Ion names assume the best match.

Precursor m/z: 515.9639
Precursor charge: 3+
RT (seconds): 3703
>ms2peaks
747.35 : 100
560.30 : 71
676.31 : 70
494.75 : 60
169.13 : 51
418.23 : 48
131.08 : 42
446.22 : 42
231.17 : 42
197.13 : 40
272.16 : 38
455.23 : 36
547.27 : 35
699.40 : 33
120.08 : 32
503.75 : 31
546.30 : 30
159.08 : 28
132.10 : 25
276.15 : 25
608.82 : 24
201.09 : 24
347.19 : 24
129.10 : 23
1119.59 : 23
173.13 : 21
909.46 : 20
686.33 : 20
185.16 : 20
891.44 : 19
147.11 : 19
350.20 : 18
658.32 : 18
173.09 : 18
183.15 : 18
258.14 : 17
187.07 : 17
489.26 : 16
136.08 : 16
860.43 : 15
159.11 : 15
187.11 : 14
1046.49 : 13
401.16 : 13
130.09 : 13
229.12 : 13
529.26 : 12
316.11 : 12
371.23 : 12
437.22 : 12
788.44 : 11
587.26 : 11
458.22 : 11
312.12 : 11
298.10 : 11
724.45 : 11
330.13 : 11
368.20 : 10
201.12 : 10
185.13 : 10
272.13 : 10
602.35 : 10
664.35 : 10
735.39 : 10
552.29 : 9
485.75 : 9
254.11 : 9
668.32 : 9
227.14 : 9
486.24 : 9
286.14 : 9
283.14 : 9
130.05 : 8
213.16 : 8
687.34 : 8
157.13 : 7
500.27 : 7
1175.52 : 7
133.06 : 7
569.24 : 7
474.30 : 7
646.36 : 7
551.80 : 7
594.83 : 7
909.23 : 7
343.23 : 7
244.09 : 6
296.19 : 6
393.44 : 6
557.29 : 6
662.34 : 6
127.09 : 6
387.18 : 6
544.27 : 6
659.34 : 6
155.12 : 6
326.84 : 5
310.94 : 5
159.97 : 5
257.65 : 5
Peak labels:
mz,ion
132.10,y1 +I
231.17,y2 +V
724.45,y7
283.14,b5^2+
664.35,b6 +V
735.39,b7 +A
368.20,b7^2+
909.46,b9 +SS
455.23,b9^2+
503.75,b10^2+ +P
1119.59,b11 +I
560.30,b11^2+
608.82,b12^2+ +P
213.16,y2-H2O
547.27,b5-H2O
891.44,b9-H2O
446.22,b9-H2O^2+
494.75,b10-H2O^2+
551.80,b11-NH3^2+
254.11,int. SSP-H2O
258.14,int. VAS
272.13,int. SSP
296.19,int. PVV
Match: KNGQHVASSPIPVVI
Estimated confidence: 0.99
Other candidates: none
Explained intensity: 30%; Bond coverage: 10 of 14; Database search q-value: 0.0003; From protein: Filamin-A (FLNA, P21333); Measured neutral mass: 1544.870 Da; Specificity: one end was not made by the enzyme

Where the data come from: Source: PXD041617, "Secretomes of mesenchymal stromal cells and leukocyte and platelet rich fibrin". The sample comes from Homo sapiens. The study compares the secreted proteome of human bone marrow mesenchymal stromal cells with that of leukocyte- and platelet-rich fibrin, an established growth-factor therapy, in the context of wound healing and regeneration. Conditioned media from three donors per group were analysed by label-free quantitative proteomics, with an additional pooled sample per group. Recorded for this sample: material: L-PRF conditioned medium; extract: conditioned medium, 3 kDa ultrafiltration. Proteins were digested with trypsin. The fragmentation method was HCD, and the measurements were made on LTQ Orbitrap Elite.